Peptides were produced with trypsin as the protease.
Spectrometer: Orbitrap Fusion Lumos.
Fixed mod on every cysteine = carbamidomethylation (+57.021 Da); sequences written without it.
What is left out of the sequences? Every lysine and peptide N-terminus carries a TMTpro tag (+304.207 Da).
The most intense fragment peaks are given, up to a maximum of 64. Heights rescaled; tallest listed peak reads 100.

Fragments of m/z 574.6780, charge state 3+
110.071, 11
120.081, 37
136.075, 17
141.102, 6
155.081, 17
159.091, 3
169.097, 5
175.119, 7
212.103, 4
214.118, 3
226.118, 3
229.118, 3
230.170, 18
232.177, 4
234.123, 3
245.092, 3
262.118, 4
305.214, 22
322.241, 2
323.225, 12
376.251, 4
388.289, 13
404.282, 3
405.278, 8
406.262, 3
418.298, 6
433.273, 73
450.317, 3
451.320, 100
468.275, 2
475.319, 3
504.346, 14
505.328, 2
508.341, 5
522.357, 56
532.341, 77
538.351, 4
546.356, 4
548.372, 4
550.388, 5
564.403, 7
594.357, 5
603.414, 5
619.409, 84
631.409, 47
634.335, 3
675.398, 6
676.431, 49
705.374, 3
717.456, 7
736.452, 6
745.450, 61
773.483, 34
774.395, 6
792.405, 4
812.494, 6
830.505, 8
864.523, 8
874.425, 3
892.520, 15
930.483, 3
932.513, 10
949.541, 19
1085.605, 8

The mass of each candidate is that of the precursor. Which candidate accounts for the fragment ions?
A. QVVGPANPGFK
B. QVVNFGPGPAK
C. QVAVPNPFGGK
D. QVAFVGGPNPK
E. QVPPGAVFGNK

Choice B (QVVNFGPGPAK). Series b and y, matched ions: 4 for A, 12 for B, 4 for C, 4 for D and 3 for E.

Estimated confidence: 99%
Marked peaks: 120.08 F immonium, 141.10 internal PA-CO, 155.08 internal GP, 169.10 internal PA, 212.10 internal GPG, 214.12 internal VN, 226.12 internal GPA, 234.12 internal NF-CO, 262.12 internal NF, 305.21 whole tag, 405.28 a1, 433.27 b1, 451.32 y1, 504.35 a2, 505.33 y2-NH3, 522.36 y2, 532.34 b2, 603.41 a3, 619.41 y3, 631.41 b3, 676.43 y4, 717.46 a4, 745.45 b4, 773.48 y5, 830.51 y6, 864.52 a5, 892.52 b5, 932.51 b6-NH3, 949.54 b6, 1085.61 b8-H2O